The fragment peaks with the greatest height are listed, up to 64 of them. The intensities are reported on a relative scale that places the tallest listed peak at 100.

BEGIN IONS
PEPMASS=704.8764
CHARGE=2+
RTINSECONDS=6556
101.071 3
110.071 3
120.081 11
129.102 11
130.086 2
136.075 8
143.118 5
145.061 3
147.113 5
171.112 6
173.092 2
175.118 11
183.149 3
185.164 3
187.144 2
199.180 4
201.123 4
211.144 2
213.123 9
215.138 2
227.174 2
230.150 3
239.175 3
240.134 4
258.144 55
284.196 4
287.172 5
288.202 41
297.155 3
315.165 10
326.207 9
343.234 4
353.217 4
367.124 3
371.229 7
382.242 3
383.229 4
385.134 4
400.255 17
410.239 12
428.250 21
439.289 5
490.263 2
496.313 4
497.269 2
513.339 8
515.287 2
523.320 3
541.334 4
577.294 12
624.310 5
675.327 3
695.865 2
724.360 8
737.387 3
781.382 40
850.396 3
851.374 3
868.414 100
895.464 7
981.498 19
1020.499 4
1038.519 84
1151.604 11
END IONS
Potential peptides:
  SGLLGISGFSSDLR (99%)
Modified residues: none
Matched intensity: 81%
Protein: Acetate kinase (ackA, A0ABN3ZCA5)
Observed mass: 1407.738 Da
Peak identities: 120.081 (immonium F), 143.118 (int(GL-CO)), 145.061 (b2), 171.112 (int(GL)), 175.118 (y1), 199.180 (int(LL-CO)), 201.123 (int(IS)), 227.174 (int(LL)), 230.150 (a3), 240.134 (b3-H2O), 258.144 (b3), 284.196 (int(GLL)), 288.202 (y2), 315.165 (int(GISG)), 343.234 (a4), 353.217 (b4-H2O), 371.229 (b4), 400.255 (a5), 410.239 (b5-H2O), 428.250 (b5), 490.263 (y4), 513.339 (a6), 523.320 (b6-H2O), 541.334 (b6), 577.294 (y5), 695.865 (p-H2O++), 724.360 (y6), 781.382 (y7), 850.396 (y8-H2O), 868.414 (y8), 981.498 (y9), 1020.499 (y10-H2O), 1038.519 (y10), 1151.604 (y11)

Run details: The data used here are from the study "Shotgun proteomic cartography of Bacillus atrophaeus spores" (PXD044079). The sample comes from Bacillus atrophaeus ATCC 9372. Sample details: strain: ATCC 9372; material: spores; extract: SDS-PAGE single band, trypsin digest. The sample was digested using trypsin. The mass spectrometer used for acquisition was Q Exactive HF.